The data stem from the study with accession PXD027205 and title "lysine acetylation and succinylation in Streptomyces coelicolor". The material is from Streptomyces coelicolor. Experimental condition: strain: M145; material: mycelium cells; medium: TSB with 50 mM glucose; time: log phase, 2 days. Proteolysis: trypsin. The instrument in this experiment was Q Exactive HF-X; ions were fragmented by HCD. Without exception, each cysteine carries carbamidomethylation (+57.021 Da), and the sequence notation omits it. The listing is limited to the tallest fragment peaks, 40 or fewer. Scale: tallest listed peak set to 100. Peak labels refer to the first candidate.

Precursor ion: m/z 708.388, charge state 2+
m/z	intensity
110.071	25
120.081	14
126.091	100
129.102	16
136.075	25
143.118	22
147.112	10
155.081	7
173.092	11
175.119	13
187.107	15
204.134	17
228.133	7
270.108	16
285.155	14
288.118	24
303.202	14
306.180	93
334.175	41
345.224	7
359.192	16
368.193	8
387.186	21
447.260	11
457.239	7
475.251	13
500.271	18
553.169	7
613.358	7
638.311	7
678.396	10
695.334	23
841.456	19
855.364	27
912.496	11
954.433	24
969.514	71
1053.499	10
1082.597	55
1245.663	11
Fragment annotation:
y1 +R 175.119
y3 +LG 345.224
y6 +YAV 678.396
y7 +Y 841.456
y8 +A 912.496
y9 +G 969.514
y10 +I 1082.597
y11 +Y 1245.663
b2 +K[Acetyl]Y 334.175
b3 +I 447.260
a1 143.118
a2 306.180
immonium K(ac)-NH3 126.091
immonium Y 136.075
Call: K[Acetyl]YIGAYYAVLGR, probability 99%
PTMs: acetylation on K1; Source protein: Acetate kinase (ackA, Q9L298)